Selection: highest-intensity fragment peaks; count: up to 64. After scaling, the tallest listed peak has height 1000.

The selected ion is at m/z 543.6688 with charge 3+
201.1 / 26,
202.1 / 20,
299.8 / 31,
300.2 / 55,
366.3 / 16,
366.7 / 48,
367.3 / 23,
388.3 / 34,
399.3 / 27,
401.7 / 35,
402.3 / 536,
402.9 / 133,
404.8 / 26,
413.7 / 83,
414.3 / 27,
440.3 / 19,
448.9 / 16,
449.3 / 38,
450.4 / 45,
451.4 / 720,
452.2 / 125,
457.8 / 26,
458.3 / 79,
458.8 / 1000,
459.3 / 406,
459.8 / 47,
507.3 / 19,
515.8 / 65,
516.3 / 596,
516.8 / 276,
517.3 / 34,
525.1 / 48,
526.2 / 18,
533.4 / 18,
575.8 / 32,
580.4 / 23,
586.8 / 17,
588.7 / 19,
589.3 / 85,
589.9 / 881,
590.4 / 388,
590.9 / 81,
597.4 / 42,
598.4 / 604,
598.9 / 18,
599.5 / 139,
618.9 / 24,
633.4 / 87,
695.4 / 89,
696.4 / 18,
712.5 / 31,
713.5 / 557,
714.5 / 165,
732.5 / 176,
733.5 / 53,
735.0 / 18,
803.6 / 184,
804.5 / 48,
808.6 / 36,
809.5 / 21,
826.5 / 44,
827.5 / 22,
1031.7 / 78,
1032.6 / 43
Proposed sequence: (tmtpro)-TVGAVALDFK(tmtpro) (firm)
Mods: a TMTpro tag on the N-terminus and a TMTpro tag on K10
Theoretical neutral mass: 1627.9794 Da
Share of listed intensity explained: 72%
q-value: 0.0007
From protein: Isoaspartyl peptidase/L-asparaginase (ASRGL1, F6SYY2)
Protein's organism: Macaca mulatta
Neutral mass: 1627.985 Da
Order not fixed by the main ion series: T1-A4
Peaks accounted for: 299.8 y2++; 366.7 b5++; 402.3 b6++; 413.7 y4++; 449.3 y5++; 451.4 y1; 452.2 y1 M+1; 458.8 b7++; 516.3 b8++; 589.9 b9++; 598.4 y2; 633.4 b4; 695.4 y3-H2O; 696.4 y3-H2O M+1; 713.5 y3; 714.5 y3 M+1; 732.5 b5; 733.5 b5 M+1; 803.6 b6; 804.5 b6 M+1; 808.6 y4-H2O; 826.5 y4; 827.5 y4 M+1; 1031.7 b8; 1032.6 b8 M+1

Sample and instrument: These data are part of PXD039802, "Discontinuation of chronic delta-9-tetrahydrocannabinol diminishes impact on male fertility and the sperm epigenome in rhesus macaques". The sample analysed here came from Macaca mulatta. Digested with trypsin. Acquisition instrument: Orbitrap Fusion. Expect fragment mass errors of up to 0.5 m/z.